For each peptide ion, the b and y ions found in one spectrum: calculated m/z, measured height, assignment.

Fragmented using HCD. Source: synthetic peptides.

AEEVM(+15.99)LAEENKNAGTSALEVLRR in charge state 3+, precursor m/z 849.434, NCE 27
175.119: 174 (y1+)
201.087: 383 (b2+)
272.190: 39 (y4++)
330.130: 546 (b3+)
429.198: 183 (b4+)
576.233: 184 (b5+)
643.862: 98 (y12++)
689.317: 127 (b6+)
707.910: 80 (y13++)
760.355: 106 (b7+)
764.931: 248 (y14++)
829.453: 719 (y15++)
893.974: 555 (y16++)
929.492: 999 (y17++)
986.035: 744 (y18++)
1059.552: 681 (y19++)
1109.086: 136 (y20++)
1173.608: 96 (y21++)
1186.592: 60 (b22++)

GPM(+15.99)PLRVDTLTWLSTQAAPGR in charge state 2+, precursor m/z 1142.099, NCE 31
175.119: 398 (y1+)
329.193: 510 (y3+)
400.230: 141 (y4+)
471.267: 151 (y5+)
599.318: 131 (b11++)
599.326: 131 (y6+)
700.374: 150 (y7+)
787.406: 105 (y8+)
882.450: 224 (b8+)
900.490: 141 (y9+)
991.545: 388 (y18++)
1086.569: 201 (y10+)
1096.582: 519 (b10+)
1187.617: 195 (y11+)
1300.701: 78 (y12+)
1401.749: 999 (y13+)
1516.775: 194 (y14+)
1615.844: 247 (y15+)

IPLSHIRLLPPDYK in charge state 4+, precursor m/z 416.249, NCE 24
147.113: 106 (y1+)
211.144: 96 (b2+)
261.632: 7 (y4++)
310.176: 488 (y2+)
310.868: 9 (b8+++)
348.562: 43 (b9+++)
409.256: 79 (b7++)
425.203: 30 (y3+)
465.798: 308 (b8++)
484.617: 44 (y12+++)
501.293: 9 (y8++)
516.968: 999 (y13+++)
522.256: 131 (y4+)
522.340: 226 (b9++)
557.835: 33 (y9++)
619.309: 143 (y5+)
626.364: 23 (y10++)
669.880: 294 (y11++)
726.422: 136 (y12++)
817.504: 10 (b7+)
930.588: 148 (b8+)

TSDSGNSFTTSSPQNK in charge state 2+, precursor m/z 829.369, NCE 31
147.113: 60 (y1+)
189.087: 143 (b2+)
261.156: 270 (y2+)
304.114: 169 (b3+)
391.146: 91 (b4+)
486.267: 999 (y4+)
562.210: 104 (b6+)
573.299: 343 (y5+)
649.242: 70 (b7+)
660.331: 395 (y6+)
761.379: 400 (y7+)
862.427: 831 (y8+)
1009.495: 462 (y9+)
1096.527: 390 (y10+)
1210.570: 223 (y11+)
1267.591: 278 (y12+)
1354.623: 150 (y13+)
1469.650: 110 (y14+)

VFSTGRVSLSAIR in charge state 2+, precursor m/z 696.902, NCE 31
175.119: 999 (y1+)
247.144: 305 (b2+)
288.203: 37 (y2+)
334.176: 53 (b3+)
359.240: 38 (y3+)
446.272: 38 (y4+)
517.785: 36 (b10++)
530.317: 73 (y10++)
553.304: 42 (b11++)
573.833: 110 (y11++)
646.388: 266 (y6+)
647.367: 126 (y12++)
648.346: 40 (b6+)
745.457: 266 (y7+)
834.447: 50 (b8+)
947.531: 54 (b9+)
1105.600: 324 (b11+)
1218.684: 436 (b12+)

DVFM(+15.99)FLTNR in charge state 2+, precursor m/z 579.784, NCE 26
175.119: 33 (y1+)
215.103: 223 (b2+)
289.162: 78 (y2+)
362.171: 156 (b3+)
390.210: 305 (y3+)
399.202: 68 (y6++)
472.737: 999 (y7++)
503.294: 263 (y4+)
509.206: 144 (b4+)
522.271: 26 (y8++)
650.362: 617 (y5+)
656.275: 75 (b5+)
769.359: 41 (b6+)
797.397: 383 (y6+)
870.407: 15 (b7+)
944.466: 394 (y7+)

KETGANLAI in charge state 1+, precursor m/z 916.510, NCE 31
258.145: 153 (b2+)
359.193: 125 (b3+)
416.214: 60 (b4+)
487.251: 495 (b5+)
601.294: 382 (b6+)
659.372: 105 (y7+)
714.378: 999 (b7+)
785.415: 919 (b8+)

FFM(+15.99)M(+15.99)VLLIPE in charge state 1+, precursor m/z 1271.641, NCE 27
245.113: 11 (y2+)
442.180: 69 (b3+)
589.215: 107 (b4+)
688.283: 303 (b5+)
801.367: 603 (b6+)
914.451: 999 (b7+)
1027.536: 399 (b8+)

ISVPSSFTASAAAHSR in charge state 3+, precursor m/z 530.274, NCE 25
201.123: 90 (b2+)
262.151: 9 (y2+)
300.192: 10 (b3+)
306.664: 3 (y6++)
350.180: 5 (y7++)
399.210: 16 (y3+)
436.223: 4 (y9++)
470.247: 21 (y4+)
509.757: 4 (y10++)
541.284: 28 (y5+)
553.273: 26 (y11++)
596.789: 50 (y12++)
612.321: 19 (y6+)
645.315: 999 (y13++)
694.849: 144 (y14++)
699.353: 33 (y7+)
738.365: 100 (y15++)
770.390: 24 (y8+)
871.438: 29 (y9+)
1018.506: 7 (y10+)
1105.538: 4 (y11+)
1192.571: 5 (y12+)

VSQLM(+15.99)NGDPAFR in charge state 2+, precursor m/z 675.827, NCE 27
175.119: 116 (y1+)
187.108: 29 (b2+)
315.166: 192 (b3+)
322.187: 85 (y2+)
393.224: 20 (y3+)
428.250: 123 (b4+)
462.206: 48 (y8++)
490.277: 999 (y4+)
518.748: 133 (y9++)
575.286: 87 (b5+)
582.777: 209 (y10++)
605.304: 87 (y5+)
626.293: 221 (y11++)
662.326: 246 (y6+)
689.329: 55 (b6+)
776.369: 467 (y7+)
861.377: 162 (b8+)
923.404: 580 (y8+)
1036.488: 392 (y9+)
1164.547: 45 (y10+)
1176.535: 15 (b11+)
1251.579: 18 (y11+)

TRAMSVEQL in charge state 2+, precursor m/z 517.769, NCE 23
132.102: 200 (y1+)
258.156: 24 (b2+)
260.160: 288 (y2+)
323.671: 55 (b6++)
329.193: 20 (b3+)
388.192: 344 (b7++)
389.203: 73 (y3+)
452.221: 271 (b8++)
460.234: 151 (b4+)
547.266: 157 (b5+)
575.304: 25 (y5+)
646.334: 958 (b6+)
775.377: 999 (b7+)
903.435: 473 (b8+)